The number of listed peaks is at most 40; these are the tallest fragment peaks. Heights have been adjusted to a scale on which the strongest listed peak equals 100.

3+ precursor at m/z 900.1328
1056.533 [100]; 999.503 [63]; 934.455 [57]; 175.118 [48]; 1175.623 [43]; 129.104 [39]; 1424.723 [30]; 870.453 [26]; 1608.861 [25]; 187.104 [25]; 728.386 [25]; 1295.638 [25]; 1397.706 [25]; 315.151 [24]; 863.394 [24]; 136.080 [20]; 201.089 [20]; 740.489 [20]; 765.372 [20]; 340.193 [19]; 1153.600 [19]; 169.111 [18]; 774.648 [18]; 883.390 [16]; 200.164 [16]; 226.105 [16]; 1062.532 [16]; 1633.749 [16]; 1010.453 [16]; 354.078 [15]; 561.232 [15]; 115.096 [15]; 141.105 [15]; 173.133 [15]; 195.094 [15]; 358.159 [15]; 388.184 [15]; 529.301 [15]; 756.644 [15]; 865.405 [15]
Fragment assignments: 175.12 is y1, 728.39 is b6, 863.39 is y8, 870.45 is b8, 934.46 is y9, 999.50 is b9, 1056.53 is b10, 1062.53 is y10, 1153.60 is b11, 1175.62 is y11, 1295.64 is b13, 1424.72 is b14
Match: LLERSEAAEGPAAEVLKATAGMVNDR, probability 0.90
PTMs: none
Chemical formula: C113H192N34O40S
Calculated mass: 2697.3756 Da
Source protein: Phosphoenolpyruvate-protein phosphotransferase (Cgl1933, Q8NP83)
Precursor neutral mass: 2697.377 Da

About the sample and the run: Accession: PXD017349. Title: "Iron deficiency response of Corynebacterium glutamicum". The sample originates from Corynebacterium glutamicum ATCC 13032. The sample: strain: ATCC 13032; genotype: wild type; material: cells; medium: glucose minimal medium; time: late exponential phase; treatment: regular iron; dose: 36 µM iron. Proteolytic enzyme: trypsin. Instrument used: TripleTOF 6600.